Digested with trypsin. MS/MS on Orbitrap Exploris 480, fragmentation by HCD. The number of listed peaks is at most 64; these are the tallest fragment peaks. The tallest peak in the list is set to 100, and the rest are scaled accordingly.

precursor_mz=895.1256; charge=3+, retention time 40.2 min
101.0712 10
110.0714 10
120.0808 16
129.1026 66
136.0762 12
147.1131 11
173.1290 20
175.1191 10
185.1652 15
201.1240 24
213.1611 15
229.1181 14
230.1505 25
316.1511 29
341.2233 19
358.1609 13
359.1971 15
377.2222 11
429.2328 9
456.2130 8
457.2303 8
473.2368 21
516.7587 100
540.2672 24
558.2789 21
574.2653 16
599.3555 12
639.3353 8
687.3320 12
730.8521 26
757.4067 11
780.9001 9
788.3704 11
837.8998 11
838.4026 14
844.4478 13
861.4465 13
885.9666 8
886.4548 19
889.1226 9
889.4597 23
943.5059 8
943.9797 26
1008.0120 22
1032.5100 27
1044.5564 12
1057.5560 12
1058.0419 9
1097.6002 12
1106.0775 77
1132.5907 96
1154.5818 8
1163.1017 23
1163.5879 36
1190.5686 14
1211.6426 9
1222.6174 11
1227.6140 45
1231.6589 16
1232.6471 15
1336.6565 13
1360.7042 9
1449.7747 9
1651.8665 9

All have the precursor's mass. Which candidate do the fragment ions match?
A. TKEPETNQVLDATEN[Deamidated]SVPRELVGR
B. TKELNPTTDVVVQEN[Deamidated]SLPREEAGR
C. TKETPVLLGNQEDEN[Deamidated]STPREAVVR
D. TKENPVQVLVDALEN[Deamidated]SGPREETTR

(D)

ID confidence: almost certain, 99%
Matched peaks:
- 101.0712: Imm-Q
- 175.1191: y1
- 185.1652: internal VL-CO
- 213.1611: internal VL
- 230.1505: b2
- 358.1609: internal LEN[Deamidated]
- 359.1971: b3
- 456.2130: b4-NH3
- 473.2368: b4
- 516.7587: y9++
- 574.2653: y10++
- 639.3353: b12-NH3++
- 730.8521: y13++
- 788.3704: y14++
- 837.8998: y15++
- 838.4026: y15++ isotope
- 861.4465: b16-NH3++
- 889.1226: parent-H2O+++
- 889.4597: parent-NH3+++
- 943.9797: y17++
- 1008.0120: y18++
- 1032.5100: y9
- 1057.5560: y19++
- 1106.0775: y20++
- 1154.5818: y21-NH3++
- 1163.1017: y21++
- 1227.6140: y22++
- 1651.8665: b15